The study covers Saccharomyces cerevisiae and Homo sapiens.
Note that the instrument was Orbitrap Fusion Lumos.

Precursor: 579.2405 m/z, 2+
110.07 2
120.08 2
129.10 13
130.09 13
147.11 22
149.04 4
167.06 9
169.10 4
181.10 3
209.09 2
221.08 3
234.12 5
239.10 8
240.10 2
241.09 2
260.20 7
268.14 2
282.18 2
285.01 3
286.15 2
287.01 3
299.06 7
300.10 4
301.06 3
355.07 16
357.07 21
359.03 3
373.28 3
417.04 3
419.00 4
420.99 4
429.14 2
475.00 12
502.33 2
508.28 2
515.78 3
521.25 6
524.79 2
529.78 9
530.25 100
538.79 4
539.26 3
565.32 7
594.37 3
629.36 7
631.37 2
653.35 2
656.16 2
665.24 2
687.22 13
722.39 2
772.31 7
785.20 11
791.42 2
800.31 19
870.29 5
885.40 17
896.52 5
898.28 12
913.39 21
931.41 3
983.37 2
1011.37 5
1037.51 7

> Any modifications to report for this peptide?
Yes, the peptide is modified: phosphorylation on S7.

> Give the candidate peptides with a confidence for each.
KNDEDES(ph)LK
Confidence: 99%
Also possible: none close

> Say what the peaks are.
147.11: y1 +K | 260.20: y2 +L | 800.31: y6 | 898.28: b7 | 1011.37: b8 +L | 129.10: y1-H2O | 130.09: y1-NH3 | 931.41: y8-H3PO4 | 913.39: b8-H3PO4 | 870.29: a7 | 983.37: a8 | 530.25: precursor-H3PO4²⁺